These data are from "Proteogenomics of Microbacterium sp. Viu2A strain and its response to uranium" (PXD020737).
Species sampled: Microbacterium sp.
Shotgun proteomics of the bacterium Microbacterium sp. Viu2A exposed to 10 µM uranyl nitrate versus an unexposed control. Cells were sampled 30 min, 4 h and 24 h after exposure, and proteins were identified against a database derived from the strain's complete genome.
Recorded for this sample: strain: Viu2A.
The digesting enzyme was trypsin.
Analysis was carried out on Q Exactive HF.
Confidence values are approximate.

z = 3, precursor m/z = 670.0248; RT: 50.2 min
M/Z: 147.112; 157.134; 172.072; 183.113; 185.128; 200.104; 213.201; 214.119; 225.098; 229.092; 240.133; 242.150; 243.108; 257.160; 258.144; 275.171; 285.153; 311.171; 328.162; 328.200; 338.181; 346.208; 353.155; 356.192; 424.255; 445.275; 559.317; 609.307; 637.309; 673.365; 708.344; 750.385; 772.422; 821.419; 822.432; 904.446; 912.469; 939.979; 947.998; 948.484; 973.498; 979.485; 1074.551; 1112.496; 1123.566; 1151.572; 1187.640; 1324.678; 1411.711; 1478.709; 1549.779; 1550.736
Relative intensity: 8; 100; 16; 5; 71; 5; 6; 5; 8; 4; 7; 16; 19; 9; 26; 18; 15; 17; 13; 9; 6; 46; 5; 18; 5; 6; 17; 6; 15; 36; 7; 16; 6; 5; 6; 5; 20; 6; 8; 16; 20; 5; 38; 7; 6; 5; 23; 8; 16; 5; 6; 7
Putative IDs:
1) IAGNLQSHLTSNVNNVAQK - 99%
Molecular formula: C84H142N28O29
Precursor error: +1.4 ppm
Explained intensity: 79%
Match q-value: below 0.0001
Labelled peaks: 147.112: y1; 157.134: a2; 172.072: int. GN; 185.128: b2; 200.104: int. AQ; 214.119: int. NV; 225.098: int. SH; 229.092: int. NN; 242.150: b3; 243.108: int. AGN; 257.160: y2-H2O; 258.144: y2-NH3; 275.171: y2; 285.153: int. GNL; 328.162: int. NVN; 328.200: y3-H2O; 338.181: b4-H2O; 346.208: y3; 353.155: int. QSH; 356.192: b4; 445.275: y4; 559.317: y5; 673.365: y6; 772.422: y7; 821.419: b8; 912.469: y17²⁺; 947.998: y18²⁺; 973.498: y9; 1074.551: y10; 1187.640: y11; 1324.678: y12; 1411.711: y13